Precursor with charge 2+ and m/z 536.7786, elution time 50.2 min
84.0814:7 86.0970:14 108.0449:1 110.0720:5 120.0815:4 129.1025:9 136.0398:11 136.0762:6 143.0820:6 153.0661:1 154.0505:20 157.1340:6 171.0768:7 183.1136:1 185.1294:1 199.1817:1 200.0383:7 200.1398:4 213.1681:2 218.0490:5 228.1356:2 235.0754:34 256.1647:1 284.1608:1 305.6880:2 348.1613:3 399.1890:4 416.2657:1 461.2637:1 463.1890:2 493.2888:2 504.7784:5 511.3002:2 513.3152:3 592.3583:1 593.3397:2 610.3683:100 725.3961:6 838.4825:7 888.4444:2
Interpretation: SM(ox)IDPPRAAV, probability 99%
Mods: oxidation on M2
Calculated monoisotopic mass: 1071.5383 Da
Mass error: +4.1 ppm
Matched intensity: 66%
Bond coverage: 5 of 9
Neutral mass: 1071.543 Da
Residues the ladder does not order: S1-M2, R7-V10
Peak identities: 610.3683 -> y6; 235.0754 -> b2; 86.0970 -> imm(L/I); 838.4825 -> y8; 171.0768 -> b2-64; 725.3961 -> y7; 143.0820 -> internal AA; 504.7784 -> precursor-64^2; 399.1890 -> b4-64; 513.3152 -> y5; 348.1613 -> b3; 493.2888 -> internal PPRAA; 593.3397 -> y6-17; 305.6880 -> y6^2; 463.1890 -> b4; 284.1608 -> b3-64; 416.2657 -> y4

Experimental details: Material from Homo sapiens was analysed. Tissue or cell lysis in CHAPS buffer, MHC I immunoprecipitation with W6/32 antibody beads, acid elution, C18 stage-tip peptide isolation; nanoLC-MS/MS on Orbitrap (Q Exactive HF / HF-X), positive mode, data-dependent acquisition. Sample details: extract: MHC class I immunoprecipitated peptides. The peptides under study were measured in the absence of a protease digestion step.